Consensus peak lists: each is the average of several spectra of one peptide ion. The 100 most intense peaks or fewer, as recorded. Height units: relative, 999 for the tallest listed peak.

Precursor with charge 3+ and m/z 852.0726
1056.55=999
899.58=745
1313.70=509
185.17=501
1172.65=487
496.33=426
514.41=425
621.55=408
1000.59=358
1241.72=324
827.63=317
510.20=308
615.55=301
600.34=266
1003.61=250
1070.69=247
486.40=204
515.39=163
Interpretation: IRPFPSGSGPSSAAADGPFVC[Carbamidomethyl]SFDK
P(correct): 60%
Other candidates: nothing close
Peak labels: 496.33: y4, 1056.55: y9, 1313.70: y12, 514.41: b4, 899.58: b9, 1241.72: b13, 621.55: b13^2+, 486.40: a4, 515.39: b4 isotope

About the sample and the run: The sample analysed here came from Zea mays. For these spectra the fragmentation method was HCD. MS2 resolution: low (0.5 m/z tolerance).